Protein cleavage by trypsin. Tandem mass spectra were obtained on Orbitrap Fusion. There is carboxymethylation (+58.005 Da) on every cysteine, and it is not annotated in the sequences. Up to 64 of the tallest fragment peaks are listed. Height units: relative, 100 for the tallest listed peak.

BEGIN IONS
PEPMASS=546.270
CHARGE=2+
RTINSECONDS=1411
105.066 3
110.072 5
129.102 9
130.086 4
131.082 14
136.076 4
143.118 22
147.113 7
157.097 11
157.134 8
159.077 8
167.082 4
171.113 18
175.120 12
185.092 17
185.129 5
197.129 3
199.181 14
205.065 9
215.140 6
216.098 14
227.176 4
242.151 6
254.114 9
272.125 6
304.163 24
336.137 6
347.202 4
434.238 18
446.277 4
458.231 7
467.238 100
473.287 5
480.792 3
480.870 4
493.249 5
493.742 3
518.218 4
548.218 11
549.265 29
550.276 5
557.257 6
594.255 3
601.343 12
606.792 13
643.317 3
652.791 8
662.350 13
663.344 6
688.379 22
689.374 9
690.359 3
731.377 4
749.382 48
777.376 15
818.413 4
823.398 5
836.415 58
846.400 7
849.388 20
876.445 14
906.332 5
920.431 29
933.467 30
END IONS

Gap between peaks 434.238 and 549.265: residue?
A residue mass of 115.027, that of aspartate (D), matches the observed gap of 115.027.

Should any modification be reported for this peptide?
None to report.

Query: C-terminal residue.
Arginine (R).

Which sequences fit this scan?
SAPSSLDSATR, probability 0.99

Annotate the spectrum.
- a2, 131.08
- internal PS-CO, 157.10
- b2, 159.08
- internal PS-H2O, 167.08
- y1, 175.12
- internal PS, 185.09
- internal PSS-H2O, 254.11
- internal PSS, 272.13
- y3, 347.20
- y4, 434.24
- y9-H2O²⁺, 458.23
- y9²⁺, 467.24
- y5, 549.27
- y6, 662.35
- y7-H2O, 731.38
- y7, 749.38
- y8, 836.42
- y9, 933.47

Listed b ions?
b2.

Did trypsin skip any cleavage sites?
The peptide contains none.